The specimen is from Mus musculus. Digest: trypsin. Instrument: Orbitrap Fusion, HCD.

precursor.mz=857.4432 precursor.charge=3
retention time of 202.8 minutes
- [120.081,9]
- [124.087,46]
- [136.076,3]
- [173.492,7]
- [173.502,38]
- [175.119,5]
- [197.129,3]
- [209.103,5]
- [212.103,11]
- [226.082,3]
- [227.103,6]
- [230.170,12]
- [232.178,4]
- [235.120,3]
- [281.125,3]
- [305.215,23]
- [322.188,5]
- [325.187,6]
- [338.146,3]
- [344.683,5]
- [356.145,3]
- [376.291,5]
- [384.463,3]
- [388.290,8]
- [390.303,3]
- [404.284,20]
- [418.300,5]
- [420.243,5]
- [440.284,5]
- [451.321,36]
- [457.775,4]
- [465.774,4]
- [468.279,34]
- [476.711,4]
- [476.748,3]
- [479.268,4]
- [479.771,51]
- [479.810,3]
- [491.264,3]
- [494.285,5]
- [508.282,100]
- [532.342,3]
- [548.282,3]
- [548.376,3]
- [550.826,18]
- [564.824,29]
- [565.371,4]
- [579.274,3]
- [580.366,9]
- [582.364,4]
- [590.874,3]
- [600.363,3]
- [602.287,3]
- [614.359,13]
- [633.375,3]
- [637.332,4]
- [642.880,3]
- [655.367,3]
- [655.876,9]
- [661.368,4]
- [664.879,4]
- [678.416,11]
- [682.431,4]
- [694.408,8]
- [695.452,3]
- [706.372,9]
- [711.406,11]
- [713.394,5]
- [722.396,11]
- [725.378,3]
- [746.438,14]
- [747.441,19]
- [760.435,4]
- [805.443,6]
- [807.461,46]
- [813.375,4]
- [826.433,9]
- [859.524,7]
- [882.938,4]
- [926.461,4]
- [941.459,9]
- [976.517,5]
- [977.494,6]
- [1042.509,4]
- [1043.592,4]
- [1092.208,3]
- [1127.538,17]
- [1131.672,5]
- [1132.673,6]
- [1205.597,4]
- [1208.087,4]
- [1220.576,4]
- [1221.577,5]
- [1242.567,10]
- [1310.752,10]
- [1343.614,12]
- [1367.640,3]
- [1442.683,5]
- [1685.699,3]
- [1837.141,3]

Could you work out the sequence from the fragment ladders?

The precursor at m/z 857.4432, charge 3+, has a neutral mass of 2569.308 Da.

From the C-terminus, the y series, with water plus one proton (19.018) as its origin:
y1 451.321: +432.303 = K(+304.21)
y2 580.366: +129.045 = E
y3 711.406: +131.040 = M
y4 826.433: +115.027 = D
y5 941.459: +115.026 = D
y6 1127.538: +186.079 = W
y7 1242.567: +115.029 = tentatively D
y8 1343.614: +101.047 = T
Final y -> MH+: 1226.70 = an unresolved gap

b ladder as read from the N-terminus, with a proton (1.007) as the base:
b1 468.279: +467.272 = Y with the terminal +304.21
b3 678.416: +210.137 = perhaps L/I + P (order unknown)
b4 807.461: +129.045 = E

Given the precursor mass, the b ion at 807.461 and the y ion at 1343.614 break bonds that are 420.25 apart: an unresolved gap

Partial sequence: [+304.2071]-Y<210.137>E<420.25>T<115.029>WDDMEK[+304.2071].

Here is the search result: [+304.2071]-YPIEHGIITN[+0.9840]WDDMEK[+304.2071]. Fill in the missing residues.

PI weighs 210.137, for the gap of 210.137.
HGII weighs 420.249, for the gap of 420.25.
N[+0.9840] weighs 115.027, for the gap of 115.029.
The whole peptide comes to 2569.302 Da, against 2569.308 measured.

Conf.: 99%
Annotation:
- immonium Y, 136.076
- intact tag, 305.215
- a1, 440.284
- y1, 451.321
- b1, 468.279
- y2, 580.366
- b8²⁺, 614.359
- b9-H2O²⁺, 655.876
- b9²⁺, 664.879
- b3, 678.416
- y3, 711.406
- b10-H2O²⁺, 713.394
- b10²⁺, 722.396
- b4, 807.461
- y4, 826.433
- y5, 941.459
- y6, 1127.538
- y7, 1242.567
- b9-H2O, 1310.752
- y8, 1343.614